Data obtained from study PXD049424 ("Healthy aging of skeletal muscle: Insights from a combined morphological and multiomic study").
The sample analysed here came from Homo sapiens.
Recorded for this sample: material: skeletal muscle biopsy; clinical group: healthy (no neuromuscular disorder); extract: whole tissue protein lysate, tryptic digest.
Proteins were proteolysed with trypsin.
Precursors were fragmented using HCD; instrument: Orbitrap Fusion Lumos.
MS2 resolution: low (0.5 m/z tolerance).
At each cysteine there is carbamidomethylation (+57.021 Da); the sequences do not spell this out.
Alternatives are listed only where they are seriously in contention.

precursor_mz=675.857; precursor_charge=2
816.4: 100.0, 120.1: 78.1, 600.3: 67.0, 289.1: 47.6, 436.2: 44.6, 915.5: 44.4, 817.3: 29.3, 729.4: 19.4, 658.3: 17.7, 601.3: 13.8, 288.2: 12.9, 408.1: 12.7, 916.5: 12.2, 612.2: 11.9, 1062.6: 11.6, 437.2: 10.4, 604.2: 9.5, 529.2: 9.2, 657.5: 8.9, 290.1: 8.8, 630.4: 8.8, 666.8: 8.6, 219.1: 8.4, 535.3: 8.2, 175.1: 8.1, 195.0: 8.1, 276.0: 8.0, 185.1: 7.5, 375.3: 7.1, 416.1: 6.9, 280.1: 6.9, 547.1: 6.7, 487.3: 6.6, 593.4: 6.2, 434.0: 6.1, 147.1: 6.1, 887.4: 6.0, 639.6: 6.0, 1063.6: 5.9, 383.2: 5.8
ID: [Formyl]-LFFVSEPQSIR, probability 85%
Calculated monoisotopic mass: 1349.6980 Da; Explained intensity: 75%; Source protein: Titin (TTN, Q8WZ42); Protein positions: 9381-9391; Organism: Homo sapiens; Precursor neutral mass: 1349.699 Da
Fragment annotation: 120.1 immonium F; 175.1 y1; 288.2 y2; 289.1 b2; 375.3 y3; 408.1 a3; 436.2 b3; 437.2 b3 iso1; 535.3 b4; 600.3 y5; 601.3 y5 iso1; 666.8 precursor-H2O²⁺; 729.4 y6; 816.4 y7; 817.3 y7 iso1; 915.5 y8; 916.5 y8 iso1; 1062.6 y9